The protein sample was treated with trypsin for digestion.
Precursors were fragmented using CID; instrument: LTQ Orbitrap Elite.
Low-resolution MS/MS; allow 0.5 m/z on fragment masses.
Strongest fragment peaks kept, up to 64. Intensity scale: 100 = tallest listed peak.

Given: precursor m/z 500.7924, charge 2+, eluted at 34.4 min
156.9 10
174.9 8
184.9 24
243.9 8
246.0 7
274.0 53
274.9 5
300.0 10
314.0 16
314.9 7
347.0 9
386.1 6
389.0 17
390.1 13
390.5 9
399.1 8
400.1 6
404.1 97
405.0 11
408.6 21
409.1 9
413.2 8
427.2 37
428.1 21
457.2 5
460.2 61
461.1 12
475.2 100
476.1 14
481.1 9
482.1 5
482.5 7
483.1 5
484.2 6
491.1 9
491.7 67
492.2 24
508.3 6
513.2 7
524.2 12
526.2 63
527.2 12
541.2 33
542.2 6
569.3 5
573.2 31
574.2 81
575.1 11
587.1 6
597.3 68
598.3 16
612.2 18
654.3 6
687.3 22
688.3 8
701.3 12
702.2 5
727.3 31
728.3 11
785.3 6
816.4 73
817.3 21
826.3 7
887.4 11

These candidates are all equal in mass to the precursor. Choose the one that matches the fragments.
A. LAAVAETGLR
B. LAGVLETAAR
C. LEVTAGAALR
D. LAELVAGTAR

D

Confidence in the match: 0.99
Peak assignments: y1 = 174.9, y2 = 246.0, y3 = 347.0, y4 = 404.1, y5 = 475.2, y6 = 574.2, y7 = 687.3, y8 = 816.4, y8++ = 408.6, y9 = 887.4, b2 = 184.9, b3 = 314.0, b4 = 427.2, b5 = 526.2, b6 = 597.3, b7 = 654.3, b9 = 826.3, y4-H2O = 386.1, y5-H2O = 457.2, b4-H2O = 409.1, b5-H2O = 508.3, a4 = 399.1, a6 = 569.3, y1-H2O or a2 = 156.9, precursor-H2O++ = 491.7, y4 isotope = 405.0, y5 isotope = 476.1, b5 isotope = 527.2, y6 isotope = 575.1, b6 isotope = 598.3, y7 isotope = 688.3, y8 isotope = 817.3